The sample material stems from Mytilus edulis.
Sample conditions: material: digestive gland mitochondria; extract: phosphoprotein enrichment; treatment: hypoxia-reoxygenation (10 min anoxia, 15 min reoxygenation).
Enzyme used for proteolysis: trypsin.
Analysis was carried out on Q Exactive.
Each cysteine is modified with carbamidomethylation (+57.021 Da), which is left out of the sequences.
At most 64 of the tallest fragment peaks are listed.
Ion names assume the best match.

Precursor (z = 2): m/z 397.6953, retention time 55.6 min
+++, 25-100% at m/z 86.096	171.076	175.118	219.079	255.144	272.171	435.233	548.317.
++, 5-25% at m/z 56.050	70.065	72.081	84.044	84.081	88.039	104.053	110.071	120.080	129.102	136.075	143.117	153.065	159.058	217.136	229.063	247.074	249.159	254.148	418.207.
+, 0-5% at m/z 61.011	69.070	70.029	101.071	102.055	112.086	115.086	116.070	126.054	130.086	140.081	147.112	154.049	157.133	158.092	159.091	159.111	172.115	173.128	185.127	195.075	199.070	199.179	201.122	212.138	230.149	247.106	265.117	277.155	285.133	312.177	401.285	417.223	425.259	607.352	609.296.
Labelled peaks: 86.096: imm. L/I, 435.233: y3, 175.118: y1, 104.053: imm. M, 418.207: y3-NH3, 158.092: y1-NH3, 112.086: imm. R-NH3
Interpretation: SGGTGLM[Oxidation]R - 75%